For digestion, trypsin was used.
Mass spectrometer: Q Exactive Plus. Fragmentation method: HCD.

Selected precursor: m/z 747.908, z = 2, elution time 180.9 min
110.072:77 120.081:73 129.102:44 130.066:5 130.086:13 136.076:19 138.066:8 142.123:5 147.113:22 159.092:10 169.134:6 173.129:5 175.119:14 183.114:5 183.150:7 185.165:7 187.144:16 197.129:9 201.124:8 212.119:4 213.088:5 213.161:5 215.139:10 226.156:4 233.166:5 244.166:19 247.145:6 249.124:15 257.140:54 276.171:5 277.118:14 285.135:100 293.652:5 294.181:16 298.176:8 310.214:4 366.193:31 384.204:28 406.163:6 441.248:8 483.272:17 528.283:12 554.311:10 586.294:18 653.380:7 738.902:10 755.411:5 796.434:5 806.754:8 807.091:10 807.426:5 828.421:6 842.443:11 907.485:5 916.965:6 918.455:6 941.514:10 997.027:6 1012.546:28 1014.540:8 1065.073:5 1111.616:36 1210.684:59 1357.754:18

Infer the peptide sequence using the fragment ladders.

The precursor sits at m/z 747.908 with charge 2+, so the neutral mass is 1493.801 Da.

y ions: C-terminus first, starting mass water plus a proton (19.018):
y1 147.113: +128.095 = K
y2 294.181: +147.068 = F
y3 441.248: +147.067 = F
y4 528.283: +87.035 = S
y6 755.411: +227.128 = a gap consistent with A + R, or L/I + N, or Q + V
y7 842.443: +87.032 = S
y8 941.514: +99.071 = V
y9 1012.546: +71.032 = A
y10 1111.616: +99.070 = V
y11 1210.684: +99.068 = V
y12 1357.754: +147.070 = F
Remaining mass between the last y ion and MH+: 137.05 = H

b ladder as read from the N-terminus, with a proton (1.007) as the base:
b2 285.135: +284.128 = a gap consistent with F + H
b3 384.204: +99.069 = V
b4 483.272: +99.068 = V
b5 554.311: +71.039 = A
b6 653.380: +99.069 = V

Combined: HFVVAVS<gap 227.128>SFFK. These steps give only the mass of each gap.

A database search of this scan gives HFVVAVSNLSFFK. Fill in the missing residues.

227.128 = NL (calculated 227.127)
Whole peptide: calculated 1493.803 Da, measured 1493.801.

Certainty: 99%
Interpreted peaks: 285.14: b2, 110.07: imm H, 120.08: imm F, 1210.68: y11, 257.14: a2, 129.10: y1-H2O, 1111.62: y10, 366.19: b3-H2O, 1012.55: y9, 384.20: b3, 147.11: y1, 1357.75: y12, 483.27: b4, 294.18: y2, 130.09: y1-NH3, 528.28: y4, 842.44: y7, 941.51: y8, 554.31: b5, 738.90: parent-H2O(2+), 441.25: y3, 201.12: internal LS, 653.38: b6, 247.15: internal FV, 276.17: y2-H2O, 755.41: y6, 173.13: internal LS-CO, 183.11: internal LS-H2O